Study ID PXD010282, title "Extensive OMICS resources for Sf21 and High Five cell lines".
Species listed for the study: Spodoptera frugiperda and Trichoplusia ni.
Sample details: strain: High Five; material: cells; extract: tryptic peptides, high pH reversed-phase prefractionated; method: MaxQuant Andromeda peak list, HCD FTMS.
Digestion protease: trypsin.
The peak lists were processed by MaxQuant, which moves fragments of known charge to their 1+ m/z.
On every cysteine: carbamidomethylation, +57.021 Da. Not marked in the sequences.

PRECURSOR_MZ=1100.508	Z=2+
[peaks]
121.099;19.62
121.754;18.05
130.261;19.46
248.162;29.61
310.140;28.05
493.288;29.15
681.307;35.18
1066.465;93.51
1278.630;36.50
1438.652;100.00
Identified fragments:
- 248.162: y2
- 681.307: y6
- 1066.465: y9
- 1278.630: y11
- 1438.652: y12
First choice: YASPETLCVLEQQMAACTK (confidence 0.90)
Mods: only the fixed ones
Molecular formula: C92H150N24O32S3
Calculated mass: 2199.0010 Da
Share of listed intensity explained: 72%
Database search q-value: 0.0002
Observed mass: 2199.001 Da